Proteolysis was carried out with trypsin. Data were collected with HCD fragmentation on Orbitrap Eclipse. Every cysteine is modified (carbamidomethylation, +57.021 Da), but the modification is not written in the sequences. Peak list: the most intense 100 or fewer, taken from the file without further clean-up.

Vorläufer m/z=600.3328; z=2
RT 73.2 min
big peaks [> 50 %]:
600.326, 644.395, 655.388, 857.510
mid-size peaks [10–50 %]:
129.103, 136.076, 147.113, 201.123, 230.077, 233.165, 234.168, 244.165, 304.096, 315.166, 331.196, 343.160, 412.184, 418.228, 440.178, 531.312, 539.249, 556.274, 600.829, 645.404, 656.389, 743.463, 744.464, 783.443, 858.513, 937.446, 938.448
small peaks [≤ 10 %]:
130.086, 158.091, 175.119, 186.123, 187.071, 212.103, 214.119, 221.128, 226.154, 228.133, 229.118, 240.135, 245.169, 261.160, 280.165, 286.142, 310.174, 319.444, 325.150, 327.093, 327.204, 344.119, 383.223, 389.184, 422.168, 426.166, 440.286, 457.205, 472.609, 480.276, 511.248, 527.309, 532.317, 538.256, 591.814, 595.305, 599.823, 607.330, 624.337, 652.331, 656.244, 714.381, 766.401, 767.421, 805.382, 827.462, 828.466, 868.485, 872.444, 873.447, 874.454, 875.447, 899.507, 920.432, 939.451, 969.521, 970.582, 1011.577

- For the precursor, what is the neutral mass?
  First m/z − 1.00728, then × 2: 1198.651 Da.

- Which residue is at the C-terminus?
  Lysine (K).

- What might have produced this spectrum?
  GGDLNVILSSPK - 99%

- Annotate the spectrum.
  y6+ (644.395), y8+ (857.510), b3+ (230.077), y5+ (531.312), y7+ (743.463), y2+ (244.165), y4+ (418.228), a4+ (315.166), b5-NH3+ (440.178), y8+ 13C (858.513), y3+ (331.196), y6+ 13C (645.404), y1+ (147.113), b6-NH3+ (539.249), b6+ (556.274), y7+ 13C (744.464), internal LS (201.123), y1-H2O+ (129.103), b4+ (343.160), y9+ (970.582), y2-H2O+ (226.154), internal LN (228.133), y1-NH3+ (130.086), y5+ 13C (532.317), internal NV (214.119), internal LNV (327.204), b5+ (457.205), internal DL (229.118), b7-NH3+ (652.331), y2+ 13C (245.169), internal NV-CO (186.123), b6-H2O+ (538.256), parent-NH3++ (591.814), internal GDL (286.142), b4-H2O+ (325.150), internal LNVI (440.286)

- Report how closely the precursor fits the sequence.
  Calculation gives m/z 600.3352, hence an error of -3.9 ppm.

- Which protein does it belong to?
  Myb-binding protein 1A isoform X3 (Mybbp1a, A0A9J7GDD4), residues 201 to 212.

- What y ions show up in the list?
  y1, y2, y3, y4, y5, y6, y7, y8 and y9.